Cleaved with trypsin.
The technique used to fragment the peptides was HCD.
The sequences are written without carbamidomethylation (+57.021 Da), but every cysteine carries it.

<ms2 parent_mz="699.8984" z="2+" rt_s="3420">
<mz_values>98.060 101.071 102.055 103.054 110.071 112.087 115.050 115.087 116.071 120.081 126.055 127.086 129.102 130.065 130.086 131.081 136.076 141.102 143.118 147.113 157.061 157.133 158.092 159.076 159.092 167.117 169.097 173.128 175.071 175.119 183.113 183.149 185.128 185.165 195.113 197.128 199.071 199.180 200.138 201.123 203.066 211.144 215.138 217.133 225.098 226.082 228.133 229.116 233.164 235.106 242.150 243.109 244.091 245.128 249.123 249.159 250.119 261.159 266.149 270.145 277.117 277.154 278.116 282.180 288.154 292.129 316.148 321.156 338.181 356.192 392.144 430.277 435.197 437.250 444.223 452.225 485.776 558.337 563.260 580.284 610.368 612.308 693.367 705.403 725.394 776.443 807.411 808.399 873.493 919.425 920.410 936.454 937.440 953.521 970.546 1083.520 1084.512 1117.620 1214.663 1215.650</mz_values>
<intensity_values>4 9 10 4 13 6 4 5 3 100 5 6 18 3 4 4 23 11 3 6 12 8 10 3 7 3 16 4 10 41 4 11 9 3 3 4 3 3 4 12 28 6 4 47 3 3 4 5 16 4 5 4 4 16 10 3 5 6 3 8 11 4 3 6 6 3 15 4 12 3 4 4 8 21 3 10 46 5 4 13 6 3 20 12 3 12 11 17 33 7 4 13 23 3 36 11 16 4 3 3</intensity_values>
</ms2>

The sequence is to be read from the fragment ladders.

Neutral mass 1397.782 Da (precursor m/z 699.8984, 2+).

y series, C-terminal end first, starting from the mass of water plus a proton (19.018):
y1 175.119: +156.101 = R
y 430.277: +255.158 = possibly R + V (order not shown)
y 558.337: +128.060 = Q
y 705.403: +147.066 = F
y 776.443: +71.040 = A
y 873.493: +97.050 = P
y 970.546: +97.053 = P
y 1117.620: +147.074 = F
y 1214.663: +97.043 = P
Remainder from the last y ion to MH+: 184.13 = possibly A + L/I (order not shown)

b ladder, read from the N-terminal end, beginning with a proton (1.007):
b2 185.128: +184.121 = possibly A + L/I (order not shown)
b3 282.180: +97.052 = P

Reading, N- to C-terminus: <gap 184.121>PFPPAFQ<gap 255.158>R (unresolved stretches are given as masses).

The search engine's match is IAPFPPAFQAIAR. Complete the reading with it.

Gap 184.121 -> IA (184.121)
Gap 255.158 -> AIA (255.158)
Total: 1397.782 Da calculated, 1397.782 Da from the precursor.

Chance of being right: 0.99
Peak assignments:
* 175.119 = y1 +R
* 430.277 = y4 +AIA
* 558.337 = y5 +Q
* 705.403 = y6 +F
* 776.443 = y7 +A
* 873.493 = y8 +P
* 437.250 = y8(2+)
* 970.546 = y9 +P
* 485.776 = y9(2+)
* 1117.620 = y10 +F
* 1214.663 = y11 +P
* 185.128 = b2 +IA
* 282.180 = b3 +P
* 158.092 = y1-NH3
* 953.521 = y9-NH3
* 167.117 = b2-H2O
* 157.133 = a2
* 266.149 = int(PPA)
* 444.223 = int(PAFQ)
* 101.071 = Q immonium
* 112.087 = R-NH3 immonium
* 120.081 = F immonium